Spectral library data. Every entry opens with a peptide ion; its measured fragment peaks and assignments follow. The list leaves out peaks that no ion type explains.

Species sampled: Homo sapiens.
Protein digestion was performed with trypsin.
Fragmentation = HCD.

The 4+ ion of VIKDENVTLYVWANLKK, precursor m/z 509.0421
[129.102, 39.3] = y1-H2O / [130.086, 7.1] = y1-NH3 / [136.076, 56.1] = immonium Y / [147.113, 12.4] = y1 / [159.092, 28.2] = immonium W /
[185.165, 70.9] = a2 / [187.144, 51.6] = internal TL-CO / [213.160, 21.4] = b2 / [215.139, 24.8] = internal TL / [235.144, 38.0] = internal YV-CO /
[242.186, 7.6] = internal IK / [249.160, 21.6] = internal LY-CO / [263.139, 14.3] = internal YV / [275.208, 9.5] = y2 / [277.155, 21.2] = internal LY /
[378.203, 16.7] = internal TLY / [429.764, 7.8] = y7 2+ / [485.252, 8.4] = internal WANL / [487.214, 9.5] = internal KDEN / [502.335, 16.2] = y4 /
[511.296, 22.5] = y8 2+ / [567.839, 13.8] = y9 2+ / [573.372, 45.3] = y5 / [585.320, 7.4] = b5 / [618.362, 22.2] = y10 2+ /
[682.341, 12.0] = b6-NH3 / [699.368, 50.2] = b6 / [759.452, 100.0] = y6 / [798.435, 9.5] = b7 / [858.520, 37.3] = y7 /
[1021.583, 29.9] = y8
P(correct): 99%

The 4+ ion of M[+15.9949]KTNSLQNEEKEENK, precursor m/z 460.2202
[129.102, 47.6] = y1-H2O / [130.087, 5.0] = y1-NH3 / [147.113, 10.0] = y1 / [244.130, 10.0] = y2-NH3 / [261.156, 34.9] = y2 /
[276.138, 5.9] = b2 / [372.190, 5.5] = y3-H2O / [379.687, 9.7] = y6-H2O 2+ / [390.200, 5.5] = y3 / [444.210, 10.6] = y7-H2O 2+ /
[501.724, 6.0] = y8-NH3 2+ / [510.234, 23.5] = y8 2+ / [519.242, 20.4] = y4 / [560.252, 5.5] = b5-H2O / [561.243, 6.0] = b5-NH3 /
[565.260, 45.0] = y9-H2O 2+ / [565.753, 100.0] = y9-NH3 2+ / [574.262, 10.9] = y9 2+ / [578.261, 26.6] = b5 / [647.334, 14.0] = y5
P(correct): 99%

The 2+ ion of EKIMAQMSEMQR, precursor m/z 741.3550
[175.120, 19.0] = y1 / [217.139, 6.9] = internal IM-CO / [240.136, 97.1] = b2-H2O / [245.135, 4.8] = internal IM / [258.146, 34.8] = b2 /
[303.179, 5.0] = y2 / [353.220, 26.5] = b3-H2O / [371.231, 60.2] = b3 / [434.221, 10.3] = y3 / [484.261, 7.9] = b4-H2O /
[502.273, 13.7] = b4 / [563.263, 4.8] = y4 / [573.312, 7.5] = b5 / [650.296, 32.7] = y5 / [676.831, 8.0] = y11 2+ /
[732.350, 15.0] = prec-H2O 2+ / [732.851, 19.3] = prec-H2O 2+ isotope / [781.336, 40.5] = y6 / [892.367, 7.2] = y7-NH3 / [909.397, 48.0] = y7 /
[963.410, 4.3] = y8-NH3 / [980.435, 78.9] = y8 / [1111.477, 100.0] = y9 / [1224.562, 57.5] = y10
P(correct): 99%

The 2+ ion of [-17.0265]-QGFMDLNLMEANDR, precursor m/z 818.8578
[120.082, 65.4] = immonium F / [175.119, 35.9] = y1 / [288.134, 17.1] = a3 / [316.131, 24.3] = b3 / [404.184, 27.1] = y3 /
[475.226, 97.3] = y4 / [562.195, 100.0] = b5 / [604.270, 78.4] = y5 / [735.312, 88.1] = y6 / [962.438, 67.7] = y8 /
[1058.505, 27.1] = y9-NH3
P(correct): 99%